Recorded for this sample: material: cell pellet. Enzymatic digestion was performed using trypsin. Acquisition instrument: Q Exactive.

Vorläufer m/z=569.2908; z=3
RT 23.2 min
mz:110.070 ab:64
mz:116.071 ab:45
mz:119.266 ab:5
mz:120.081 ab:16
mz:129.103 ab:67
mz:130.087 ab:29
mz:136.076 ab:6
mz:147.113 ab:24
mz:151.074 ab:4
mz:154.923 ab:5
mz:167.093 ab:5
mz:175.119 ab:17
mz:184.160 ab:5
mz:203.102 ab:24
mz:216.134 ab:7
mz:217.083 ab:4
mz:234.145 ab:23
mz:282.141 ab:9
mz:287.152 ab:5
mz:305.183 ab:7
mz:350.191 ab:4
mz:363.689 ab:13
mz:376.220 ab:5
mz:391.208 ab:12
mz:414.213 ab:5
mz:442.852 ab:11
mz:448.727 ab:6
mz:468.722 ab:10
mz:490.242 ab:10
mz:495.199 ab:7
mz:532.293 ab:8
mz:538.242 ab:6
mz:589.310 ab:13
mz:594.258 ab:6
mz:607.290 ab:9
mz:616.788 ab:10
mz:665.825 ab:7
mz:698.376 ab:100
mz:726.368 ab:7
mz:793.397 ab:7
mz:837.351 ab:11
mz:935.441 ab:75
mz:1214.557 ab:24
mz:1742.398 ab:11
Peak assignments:
147.113: y1 +K
234.145: y2 +S
305.183: y3 +A
376.220: y4 +A
532.293: b4
589.310: b5 +G
726.368: b6 +H
363.689: b6(2+)
414.213: b7(2+) +T
665.825: b12(2+)
129.103: y1-H2O
130.087: y1-NH3
216.134: y2-H2O
287.152: b2-NH3
448.727: b8-H2O(2+)
1214.557: b11-NH3
607.290: b11-H2O(2+)
698.376: a6
110.070: Imm-H
120.081: Imm-F
What it could be:
1. FRVEGHTSTSEVAASK (prob. 0.99)
Precursor error: +4.4 ppm; Cleavages seen: 8 of 15; From protein: MotB (motB, Q56332); Position in protein: 158-173